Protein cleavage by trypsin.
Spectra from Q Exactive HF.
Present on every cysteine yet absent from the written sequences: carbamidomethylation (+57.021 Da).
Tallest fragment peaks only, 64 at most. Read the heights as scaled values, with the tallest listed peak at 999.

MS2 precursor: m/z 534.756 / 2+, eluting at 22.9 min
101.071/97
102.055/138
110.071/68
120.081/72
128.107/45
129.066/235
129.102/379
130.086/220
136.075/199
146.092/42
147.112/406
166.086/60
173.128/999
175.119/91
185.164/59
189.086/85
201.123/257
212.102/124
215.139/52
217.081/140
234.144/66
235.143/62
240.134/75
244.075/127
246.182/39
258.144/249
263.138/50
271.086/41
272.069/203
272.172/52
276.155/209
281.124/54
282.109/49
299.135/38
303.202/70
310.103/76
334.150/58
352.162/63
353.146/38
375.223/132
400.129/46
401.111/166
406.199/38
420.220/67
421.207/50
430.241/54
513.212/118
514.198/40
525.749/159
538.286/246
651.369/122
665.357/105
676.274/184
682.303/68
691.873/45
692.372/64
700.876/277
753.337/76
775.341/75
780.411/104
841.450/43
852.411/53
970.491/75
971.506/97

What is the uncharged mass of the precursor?
Computed: 1067.497 Da. Method: (m/z − 1.00728) × 2.

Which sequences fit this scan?
QCEIYVEK
Estimated probability: 99%

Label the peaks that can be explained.
147.112 = y1, 276.155 = y2, 375.223 = y3, 538.286 = y4, 651.369 = y5, 780.411 = y6, 129.102 = y1-H2O, 130.086 = y1-NH3, 258.144 = y2-H2O, 271.086 = b2-H2O, 272.069 = b2-NH3, 400.129 = b3-H2O, 401.111 = b3-NH3, 513.212 = b4-H2O, 514.198 = b4-NH3, 676.274 = b5-H2O, 775.341 = b6-H2O, 101.071 = a1, 525.749 = precursor-H2O 2+, 406.199 = int EIY, 102.055 = immonium E, 136.075 = immonium Y